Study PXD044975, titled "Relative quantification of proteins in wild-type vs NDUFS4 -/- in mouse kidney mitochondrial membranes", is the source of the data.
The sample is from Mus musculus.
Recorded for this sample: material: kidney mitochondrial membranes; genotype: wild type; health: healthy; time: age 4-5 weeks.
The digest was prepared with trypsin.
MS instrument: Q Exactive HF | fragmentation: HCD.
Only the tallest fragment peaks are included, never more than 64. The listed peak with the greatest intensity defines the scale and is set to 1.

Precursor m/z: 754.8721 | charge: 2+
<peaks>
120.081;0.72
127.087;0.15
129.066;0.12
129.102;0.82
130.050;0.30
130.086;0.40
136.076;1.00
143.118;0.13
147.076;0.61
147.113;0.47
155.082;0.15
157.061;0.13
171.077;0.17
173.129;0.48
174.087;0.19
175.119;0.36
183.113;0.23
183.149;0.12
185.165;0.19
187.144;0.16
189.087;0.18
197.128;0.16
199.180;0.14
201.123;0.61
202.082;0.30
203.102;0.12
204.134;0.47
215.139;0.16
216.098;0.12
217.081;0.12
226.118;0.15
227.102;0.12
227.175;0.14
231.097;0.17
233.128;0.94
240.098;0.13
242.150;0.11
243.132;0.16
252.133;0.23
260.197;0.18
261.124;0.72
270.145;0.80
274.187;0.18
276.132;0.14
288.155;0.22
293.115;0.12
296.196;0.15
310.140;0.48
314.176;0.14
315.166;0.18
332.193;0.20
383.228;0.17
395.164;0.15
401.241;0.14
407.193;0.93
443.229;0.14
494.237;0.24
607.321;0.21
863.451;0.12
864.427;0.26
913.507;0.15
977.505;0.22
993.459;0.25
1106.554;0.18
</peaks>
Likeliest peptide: EISMIAEQLSMEK (98%)
PTMs: none | Chemical formula: C63H109N15O23S2 | Calculated monoisotopic mass: 1507.7262 Da | Share of listed intensity explained: 20% | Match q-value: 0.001 | Protein: POU domain, class 2, transcription factor 3 (Pou2f3, P31362) | Taxon: Mus musculus | Peptide ends: one end was not made by the enzyme | Stretches of unproven order: E1-I2, S3-A6, E7-Q8, M11-E12
Ion assignments: y1-18 at 129.10, y1-17 at 130.09, y1 at 147.11, a2 at 215.14, b2 at 243.13, y3 at 407.19, y4 at 494.24, y5 at 607.32, y7 at 864.43